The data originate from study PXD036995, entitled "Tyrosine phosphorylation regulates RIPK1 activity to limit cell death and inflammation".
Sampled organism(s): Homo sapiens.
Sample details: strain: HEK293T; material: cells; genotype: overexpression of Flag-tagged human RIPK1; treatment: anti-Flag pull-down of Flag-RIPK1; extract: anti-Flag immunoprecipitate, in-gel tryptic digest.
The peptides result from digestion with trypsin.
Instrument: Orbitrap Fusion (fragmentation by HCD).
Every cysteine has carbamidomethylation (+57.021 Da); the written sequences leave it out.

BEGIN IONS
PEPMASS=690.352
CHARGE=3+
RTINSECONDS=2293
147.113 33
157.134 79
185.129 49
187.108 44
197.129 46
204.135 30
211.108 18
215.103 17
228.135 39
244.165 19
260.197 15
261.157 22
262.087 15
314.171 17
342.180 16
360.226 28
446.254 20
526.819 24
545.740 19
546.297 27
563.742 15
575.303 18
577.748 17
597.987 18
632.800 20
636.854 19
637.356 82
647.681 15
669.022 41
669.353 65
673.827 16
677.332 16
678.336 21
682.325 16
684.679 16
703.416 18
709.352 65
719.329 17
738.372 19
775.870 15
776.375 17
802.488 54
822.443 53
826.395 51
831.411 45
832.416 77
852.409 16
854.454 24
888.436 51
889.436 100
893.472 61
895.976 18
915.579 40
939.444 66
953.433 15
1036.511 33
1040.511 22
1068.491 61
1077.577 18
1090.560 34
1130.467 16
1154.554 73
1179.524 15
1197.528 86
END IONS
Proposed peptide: DVM(+15.99)KEM(+15.99)GGHHIVALCVLK, firm, 99%
Modified residues: oxidation on M3 and oxidation on M6 | Chemical formula: C88H149N25O26S3 | Theoretical neutral mass: 2068.0268 Da | Explained intensity: 21% | Cleavages seen: 10 of 17 | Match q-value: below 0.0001 | Source protein: Hypoxanthine-guanine phosphoribosyltransferase (HPRT1, P00492) | Residues the ladder does not order: D1-V2, K4-H9, C15-V16
Assignments: 669.353 (parent-CH4SO^3 13C), 802.488 (y7), 187.108 (a2), 669.022 (parent-CH4SO^3), 915.579 (y8), 147.113 (y1), 854.454 (y15^2), 526.819 (y9^2), 703.416 (y6), 215.103 (b2), 719.329 (b13^2), 776.375 (b14^2 13C), 577.748 (b10^2), 684.679 (parent-NH3^3), 775.870 (b14^2), 260.197 (y2)
Looks chimeric with: ALEESNYELEGK (2+, m/z 691.33): 185.129 (b2), 204.135 (y2), 314.171 (b3), 575.303 (y5), 738.372 (y6), 852.409 (y7), 939.444 (y8), 1068.491 (y9), 1197.528 (y10)